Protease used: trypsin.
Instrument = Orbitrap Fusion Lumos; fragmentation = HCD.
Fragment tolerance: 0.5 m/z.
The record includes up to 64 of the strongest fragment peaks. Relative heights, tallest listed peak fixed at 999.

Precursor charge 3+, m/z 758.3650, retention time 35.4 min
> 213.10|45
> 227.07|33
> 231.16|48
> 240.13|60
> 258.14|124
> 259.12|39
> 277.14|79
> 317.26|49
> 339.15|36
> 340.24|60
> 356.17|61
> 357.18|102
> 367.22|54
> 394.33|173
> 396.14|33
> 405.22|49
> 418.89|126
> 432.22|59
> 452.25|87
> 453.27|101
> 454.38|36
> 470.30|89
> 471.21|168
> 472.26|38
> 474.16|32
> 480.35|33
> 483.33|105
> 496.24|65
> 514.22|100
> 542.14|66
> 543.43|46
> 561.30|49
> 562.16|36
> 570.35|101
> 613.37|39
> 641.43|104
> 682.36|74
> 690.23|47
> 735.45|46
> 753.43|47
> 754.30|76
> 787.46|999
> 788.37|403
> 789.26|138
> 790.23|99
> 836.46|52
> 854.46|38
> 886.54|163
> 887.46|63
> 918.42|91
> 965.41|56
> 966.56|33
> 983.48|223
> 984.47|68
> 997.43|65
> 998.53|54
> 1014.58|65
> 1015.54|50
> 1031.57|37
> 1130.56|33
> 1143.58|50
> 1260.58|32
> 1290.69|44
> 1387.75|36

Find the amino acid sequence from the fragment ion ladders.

Taking the precursor at m/z 758.3650 with its charge of 3+, we get a neutral mass of 2272.073 Da.

Stepping through the y ions from the C-terminus, beginning from water plus a proton (19.018):
y(n) 317.26: +298.24 = a gap (residues unknown)
y(n) 432.22: +114.96 = D
y(n) 561.30: +129.08 = E
y(n) 690.23: +128.93 = E
y(n) 787.46: +97.23 = P
y(n) 886.54: +99.08 = V
y(n) 1014.58: +128.04 = K/Q
y(n) 1143.58: +129.00 = E
y(n) 1290.69: +147.11 = F
Spacing between the final y ion and MH+: 982.39 = a gap (residues unknown)

b ions, from the N-terminus, starting at a proton (1.007):
b2 258.14: +257.13 = a gap, perhaps A + W, or E + K/Q, or R + T
b3 357.18: +99.04 = V
b4 470.30: +113.12 = L/I
b6 682.36: +212.06 = a gap, perhaps D + P, or L/I + V
b7 753.43: +71.07 = A
b8 854.46: +101.03 = T
b9 983.48: +129.02 = E
b10 1130.56: +147.08 = F
b12 1387.75: +257.19 = a gap, perhaps A + W, or E + K/Q, or R + T

These singly charged ions give only part of the sequence: [257.13]VL[212.06]ATEFE(K/Q)VPEED[298.24]. Leu and Ile weigh the same, so both are written L.

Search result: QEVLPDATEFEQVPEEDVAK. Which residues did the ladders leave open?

QE weighs 257.101, for the gap of 257.13.
PD weighs 212.080, for the gap of 212.06.
VAK weighs 298.200, for the gap of 298.24.
The whole peptide comes to 2272.075 Da, against 2272.073 measured.

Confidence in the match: 99%
Peak identities: 240.13 -> b2-H2O, 258.14 -> b2, 317.26 -> y3, 339.15 -> b3-H2O, 340.24 -> b3-NH3, 357.18 -> b3, 394.33 -> y7^2, 432.22 -> y4, 452.25 -> b4-H2O, 453.27 -> b4-NH3, 454.38 -> b4-NH3 13C, 470.30 -> b4, 561.30 -> y5, 682.36 -> b6, 690.23 -> y6, 753.43 -> b7, 787.46 -> y7, 788.37 -> y7 13C, 836.46 -> b8-H2O, 854.46 -> b8, 886.54 -> y8, 887.46 -> y8 13C, 965.41 -> b9-H2O, 983.48 -> b9, 984.47 -> b9 13C, 1014.58 -> y9, 1015.54 -> y9 13C, 1130.56 -> b10, 1143.58 -> y10, 1290.69 -> y11, 1387.75 -> b12